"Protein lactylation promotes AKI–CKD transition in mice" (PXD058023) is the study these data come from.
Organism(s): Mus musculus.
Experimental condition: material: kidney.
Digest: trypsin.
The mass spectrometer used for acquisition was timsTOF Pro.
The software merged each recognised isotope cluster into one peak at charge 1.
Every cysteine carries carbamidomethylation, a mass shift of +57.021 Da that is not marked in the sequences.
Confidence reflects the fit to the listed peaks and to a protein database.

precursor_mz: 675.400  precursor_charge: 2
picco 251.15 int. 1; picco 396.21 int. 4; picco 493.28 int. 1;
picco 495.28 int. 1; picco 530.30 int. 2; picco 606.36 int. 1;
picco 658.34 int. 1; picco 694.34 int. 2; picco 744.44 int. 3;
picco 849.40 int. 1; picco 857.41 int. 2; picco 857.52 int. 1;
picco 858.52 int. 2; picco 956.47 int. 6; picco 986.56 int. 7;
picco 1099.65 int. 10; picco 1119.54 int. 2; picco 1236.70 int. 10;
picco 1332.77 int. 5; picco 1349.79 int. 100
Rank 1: IHLEIK[+86.0368]QLNR (high, 90%)
Molecular formula: C60H104N18O17
Calculated monoisotopic mass: 1348.7827 Da
Matched intensity: 84%
Protein: Protein ERGIC-53 (Lman1, Q9D0F3)
Taxon: Mus musculus
Measured neutral mass: 1348.785 Da
Fragment assignments:
- 1349.79: precursor
- 1099.65: y8
- 1236.70: y9
- 986.56: y7
- 744.44: y5
- 530.30: y4
- 493.28: b4
- 251.15: b2
- 857.52: y6
- 606.36: b5